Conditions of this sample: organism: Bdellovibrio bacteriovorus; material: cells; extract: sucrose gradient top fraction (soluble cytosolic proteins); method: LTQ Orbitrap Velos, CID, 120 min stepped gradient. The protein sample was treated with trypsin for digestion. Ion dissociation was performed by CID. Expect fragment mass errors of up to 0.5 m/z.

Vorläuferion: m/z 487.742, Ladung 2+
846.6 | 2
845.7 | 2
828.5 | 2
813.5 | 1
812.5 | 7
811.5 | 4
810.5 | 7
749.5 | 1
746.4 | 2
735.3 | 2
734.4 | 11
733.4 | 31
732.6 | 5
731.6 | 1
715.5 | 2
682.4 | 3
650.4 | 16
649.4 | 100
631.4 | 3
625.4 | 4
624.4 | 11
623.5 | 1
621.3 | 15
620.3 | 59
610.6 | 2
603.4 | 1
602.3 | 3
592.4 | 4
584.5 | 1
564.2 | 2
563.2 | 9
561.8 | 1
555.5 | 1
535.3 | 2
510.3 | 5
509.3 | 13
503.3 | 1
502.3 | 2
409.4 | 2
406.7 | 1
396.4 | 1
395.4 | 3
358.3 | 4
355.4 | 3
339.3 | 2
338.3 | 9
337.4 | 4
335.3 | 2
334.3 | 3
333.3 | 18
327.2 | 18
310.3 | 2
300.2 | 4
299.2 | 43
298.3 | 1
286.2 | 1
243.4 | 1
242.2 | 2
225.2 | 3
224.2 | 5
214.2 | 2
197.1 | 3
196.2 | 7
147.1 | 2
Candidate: QLLGDDGEK (confidence 0.99)
PTMs: none
Matched intensity: 47%
Bond coverage: 5 of 8
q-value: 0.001
Neutral mass: 973.469 Da
Residues the ladder does not order: Q1-L2, G7-E8
Peaks accounted for: y1+ = 147.1 | y3+ = 333.3 | y5+ = 563.2 | y6+ = 620.3 | y7+ = 733.4 | b3+ = 355.4 | y6-H2O+ = 602.3 | b2-H2O+ = 224.2 | b3-H2O+ = 337.4 | b3-NH3+ = 338.3 | b4-NH3+ = 395.4 | b5-H2O+ = 509.3 | b6-H2O+ = 624.4 | b7-NH3+ = 682.4 | b8-H2O+ = 810.5 | a3+ = 327.2 | b4-NH3+ isotope = 396.4 | y5+ isotope = 564.2 | y6-H2O+ isotope = 603.4 | y6+ isotope = 621.3 | y7+ isotope = 734.4